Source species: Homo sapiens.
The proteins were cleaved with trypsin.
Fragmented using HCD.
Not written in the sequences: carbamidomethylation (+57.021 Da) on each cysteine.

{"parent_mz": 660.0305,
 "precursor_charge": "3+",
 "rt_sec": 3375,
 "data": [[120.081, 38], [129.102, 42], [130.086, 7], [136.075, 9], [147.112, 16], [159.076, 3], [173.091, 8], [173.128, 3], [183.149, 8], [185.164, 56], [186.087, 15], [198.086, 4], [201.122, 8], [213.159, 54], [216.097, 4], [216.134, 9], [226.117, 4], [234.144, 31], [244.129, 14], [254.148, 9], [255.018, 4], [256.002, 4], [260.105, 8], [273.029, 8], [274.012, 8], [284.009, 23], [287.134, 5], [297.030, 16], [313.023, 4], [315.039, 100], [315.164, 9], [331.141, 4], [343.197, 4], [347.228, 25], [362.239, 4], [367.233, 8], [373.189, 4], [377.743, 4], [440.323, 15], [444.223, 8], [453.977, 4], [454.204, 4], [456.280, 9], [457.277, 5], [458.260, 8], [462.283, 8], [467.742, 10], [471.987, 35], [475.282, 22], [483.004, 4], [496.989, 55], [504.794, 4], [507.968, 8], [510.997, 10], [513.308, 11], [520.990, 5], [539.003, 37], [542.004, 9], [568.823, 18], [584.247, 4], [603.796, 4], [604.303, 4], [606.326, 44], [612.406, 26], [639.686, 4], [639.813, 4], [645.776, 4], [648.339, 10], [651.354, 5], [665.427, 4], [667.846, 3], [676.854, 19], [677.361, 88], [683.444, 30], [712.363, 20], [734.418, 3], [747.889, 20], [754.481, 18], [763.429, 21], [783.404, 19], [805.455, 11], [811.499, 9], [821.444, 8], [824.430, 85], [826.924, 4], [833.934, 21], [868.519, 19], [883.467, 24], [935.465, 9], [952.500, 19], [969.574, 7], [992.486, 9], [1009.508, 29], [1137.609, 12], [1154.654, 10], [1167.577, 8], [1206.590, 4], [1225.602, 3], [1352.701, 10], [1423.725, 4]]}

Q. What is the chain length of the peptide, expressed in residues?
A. Length: 20 residues.

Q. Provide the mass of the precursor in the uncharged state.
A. 1977.070 Da, from (m/z − 1.00728) × 3.

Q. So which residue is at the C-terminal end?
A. It is lysine (K).

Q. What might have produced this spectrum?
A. KVLVTAAAGGTGQFAMQLSK (confidence 90%)

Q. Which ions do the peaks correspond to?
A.
147.112  y1
234.144  y2
347.228  y3
475.282  y4
606.326  y5
677.361  y6
824.430  y7
952.500  y8
1009.508  y9
1167.577  y11
440.323  b4
612.406  b6
683.444  b7
754.481  b8
377.743  b8 2+
811.499  b9
868.519  b10
969.574  b11
1154.654  b13
651.354  b14 2+
129.102  y1-H2O
130.086  y1-NH3
216.134  y2-H2O
457.277  y4-H2O
458.260  y4-NH3
935.465  y8-NH3
467.742  y8-H2O 2+
992.486  y9-NH3
1206.590  y12-H2O
603.796  y12-H2O 2+
639.813  y13-NH3 2+
665.427  b7-H2O
504.794  b12-H2O 2+
1137.609  b13-NH3
568.823  b13-H2O 2+
159.076  GT internal
173.091  TA internal
173.128  VT-CO internal
185.164  VL-CO internal
186.087  GQ internal
198.086  GGT-H2O internal
201.122  VT internal
213.159  VL internal
216.097  GGT internal
226.117  TAA-H2O internal
244.129  TAA internal
260.105  MQ internal
287.134  TGQ internal
315.164  TAAA internal
331.141  AMQ internal
343.197  VTAA internal
373.189  MQL internal
444.223  AMQL internal
120.081  imm F
604.303  y12-H2O 2+ isotope